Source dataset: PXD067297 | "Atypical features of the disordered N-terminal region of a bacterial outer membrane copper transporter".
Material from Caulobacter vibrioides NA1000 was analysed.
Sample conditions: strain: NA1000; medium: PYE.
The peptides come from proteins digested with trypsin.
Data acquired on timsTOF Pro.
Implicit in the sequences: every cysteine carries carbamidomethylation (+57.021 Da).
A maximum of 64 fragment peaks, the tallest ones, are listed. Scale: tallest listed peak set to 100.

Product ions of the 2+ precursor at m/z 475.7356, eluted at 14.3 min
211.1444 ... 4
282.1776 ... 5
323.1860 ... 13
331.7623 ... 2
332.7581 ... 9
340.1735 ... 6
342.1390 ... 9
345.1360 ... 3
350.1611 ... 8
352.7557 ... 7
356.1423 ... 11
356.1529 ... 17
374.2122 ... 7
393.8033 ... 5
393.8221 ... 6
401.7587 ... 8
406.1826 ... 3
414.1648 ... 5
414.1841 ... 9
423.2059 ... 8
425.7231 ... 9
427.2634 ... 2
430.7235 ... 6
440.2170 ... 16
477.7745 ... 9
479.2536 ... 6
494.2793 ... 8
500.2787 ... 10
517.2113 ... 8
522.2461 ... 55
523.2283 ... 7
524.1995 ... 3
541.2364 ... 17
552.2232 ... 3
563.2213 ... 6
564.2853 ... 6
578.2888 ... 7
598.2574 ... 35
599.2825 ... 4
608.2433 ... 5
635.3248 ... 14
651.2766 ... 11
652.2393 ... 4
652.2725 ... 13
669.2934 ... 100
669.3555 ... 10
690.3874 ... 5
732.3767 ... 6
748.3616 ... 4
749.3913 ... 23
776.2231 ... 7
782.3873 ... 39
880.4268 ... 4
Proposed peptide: APIAGQGHAE, secure, 99%
PTMs: none
Mass error: -5.4 ppm
Explained intensity: 46%
Bond coverage: 7 of 9
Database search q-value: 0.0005
Order not fixed by the main ion series: Q6-G7, A9-E10
Peak identities:
211.1444 ... 4 <internal-PI>
282.1776 ... 5 <b3>
323.1860 ... 13 <?>
331.7623 ... 2 <?>
332.7581 ... 9 <?>
340.1735 ... 6 <?>
342.1390 ... 9 <?>
345.1360 ... 3 <?>
350.1611 ... 8 <?>
352.7557 ... 7 <?>
356.1423 ... 11 <?>
356.1529 ... 17 <y3>
374.2122 ... 7 <?>
393.8033 ... 5 <?>
393.8221 ... 6 <?>
401.7587 ... 8 <?>
406.1826 ... 3 <?>
414.1648 ... 5 <?>
414.1841 ... 9 <?>
423.2059 ... 8 <?>
425.7231 ... 9 <?>
427.2634 ... 2 <?>
430.7235 ... 6 <?>
440.2170 ... 16 <y9++>
477.7745 ... 9 <?>
479.2536 ... 6 <?>
494.2793 ... 8 <?>
500.2787 ... 10 <?>
517.2113 ... 8 <?>
522.2461 ... 55 <?>
523.2283 ... 7 <y5-H2O>
524.1995 ... 3 <y5-NH3>
541.2364 ... 17 <y5>
552.2232 ... 3 <?>
563.2213 ... 6 <?>
564.2853 ... 6 <?>
578.2888 ... 7 <b7-NH3>
598.2574 ... 35 <y6>
599.2825 ... 4 <?>
608.2433 ... 5 <?>
635.3248 ... 14 <?>
651.2766 ... 11 <y7-H2O>
652.2393 ... 4 <?>
652.2725 ... 13 <y7-NH3>
669.2934 ... 100 <y7>
669.3555 ... 10 <?>
690.3874 ... 5 <?>
732.3767 ... 6 <b8>
748.3616 ... 4 <?>
749.3913 ... 23 <?>
776.2231 ... 7 <?>
782.3873 ... 39 <y8>
880.4268 ... 4 <?>